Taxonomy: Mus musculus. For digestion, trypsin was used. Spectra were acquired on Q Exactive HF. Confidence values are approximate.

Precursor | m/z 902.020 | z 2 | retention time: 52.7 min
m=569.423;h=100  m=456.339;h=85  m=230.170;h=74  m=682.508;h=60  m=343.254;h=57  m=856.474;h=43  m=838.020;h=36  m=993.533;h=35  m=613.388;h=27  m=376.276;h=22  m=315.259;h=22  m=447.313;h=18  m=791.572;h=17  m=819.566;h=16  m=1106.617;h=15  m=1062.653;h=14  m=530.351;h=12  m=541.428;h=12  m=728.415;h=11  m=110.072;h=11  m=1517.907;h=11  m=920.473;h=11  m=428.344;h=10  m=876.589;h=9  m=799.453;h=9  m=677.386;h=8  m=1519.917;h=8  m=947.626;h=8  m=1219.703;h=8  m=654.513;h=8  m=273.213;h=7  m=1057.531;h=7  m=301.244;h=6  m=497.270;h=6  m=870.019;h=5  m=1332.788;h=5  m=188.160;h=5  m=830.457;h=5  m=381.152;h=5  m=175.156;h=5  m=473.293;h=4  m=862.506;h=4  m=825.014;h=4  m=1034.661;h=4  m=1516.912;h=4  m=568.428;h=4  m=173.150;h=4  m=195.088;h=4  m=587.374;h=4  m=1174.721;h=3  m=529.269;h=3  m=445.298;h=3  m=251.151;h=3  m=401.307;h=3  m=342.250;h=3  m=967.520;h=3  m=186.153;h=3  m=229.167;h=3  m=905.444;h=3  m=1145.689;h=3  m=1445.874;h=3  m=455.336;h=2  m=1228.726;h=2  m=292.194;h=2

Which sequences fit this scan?
1. [+229.1629]-LLLLHGADM[+15.9949]M[+15.9949]AK[+229.1629] (99%)

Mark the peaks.
110.07 is imm H, 195.09 is int(HG), 230.17 is tag ion, 251.15 is int(LH), 315.26 is a1, 343.25 is b1, 376.28 is y1, 381.15 is int(HGAD), 428.34 is a2, 447.31 is y2, 456.34 is b2, 530.35 is y3-CH4SO, 541.43 is a3, 569.42 is b3, 654.51 is a4, 677.39 is y4-CH4SO, 682.51 is b4, 791.57 is a5, 819.57 is b5, 870.02 is precursor-CH4SO²⁺, 876.59 is b6, 920.47 is y7-CH4SO, 947.63 is b7, 1034.66 is a8, 1057.53 is y8-CH4SO, 1062.65 is b8, 1145.69 is b9-CH4SO

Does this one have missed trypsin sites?
The peptide contains none.

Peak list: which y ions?
y1 and y2.